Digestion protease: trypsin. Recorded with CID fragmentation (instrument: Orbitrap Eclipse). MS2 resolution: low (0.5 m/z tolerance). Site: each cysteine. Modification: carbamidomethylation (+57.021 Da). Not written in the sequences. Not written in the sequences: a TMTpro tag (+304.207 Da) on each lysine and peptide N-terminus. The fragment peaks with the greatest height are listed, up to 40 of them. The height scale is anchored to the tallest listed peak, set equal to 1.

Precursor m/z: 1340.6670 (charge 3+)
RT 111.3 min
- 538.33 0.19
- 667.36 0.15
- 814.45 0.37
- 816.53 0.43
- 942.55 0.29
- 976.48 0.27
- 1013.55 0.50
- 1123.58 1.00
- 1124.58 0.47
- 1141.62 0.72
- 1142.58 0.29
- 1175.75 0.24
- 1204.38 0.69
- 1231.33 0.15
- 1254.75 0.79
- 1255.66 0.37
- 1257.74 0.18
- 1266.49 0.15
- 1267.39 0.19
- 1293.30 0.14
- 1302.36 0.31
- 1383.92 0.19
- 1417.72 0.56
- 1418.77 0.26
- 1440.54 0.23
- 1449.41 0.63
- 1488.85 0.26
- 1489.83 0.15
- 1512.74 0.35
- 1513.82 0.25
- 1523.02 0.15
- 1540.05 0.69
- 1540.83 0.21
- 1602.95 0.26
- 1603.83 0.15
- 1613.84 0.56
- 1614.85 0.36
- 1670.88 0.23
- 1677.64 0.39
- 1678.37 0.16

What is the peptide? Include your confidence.
SPLTICFPEYTGPNTYEDAAAYIQAQFESK
P(correct): 99%

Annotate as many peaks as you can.
1123.58 [b7], 1254.75 [y8], 1141.62 [y7], 1204.38 [y19++], 1540.05 [b25++], 1449.41 [y23++], 1417.72 [y9], 1613.84 [b11], 1013.55 [y6], 1124.58 [b7 isotope], 816.53 [b5], 1677.64 [b27++], 814.45 [y4], 1255.66 [y8 isotope], 1614.85 [b11 isotope], 1512.74 [b10], 1302.36 [b21++], 1142.58 [y7 isotope], 942.55 [y5], 976.48 [b6], 1602.95 [y25++], 1418.77 [y9 isotope], 1488.85 [y10], 1513.82 [b10 isotope], 1175.75 [y18++], 1670.88 [b12], 1383.92 [b22++], 538.33 [y2], 1257.74 [b20-H2O++], 667.36 [y3], 1231.33 [b19++], 1523.02 [y24++], 1266.49 [b20++], 1489.83 [y10 isotope], 1293.30 [b21-H2O++]

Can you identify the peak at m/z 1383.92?
The signal at m/z 1383.92 is annotated b22++: the first 22 residues (SPLTICFPEYTGPNTYEDAAAY), charge 2+.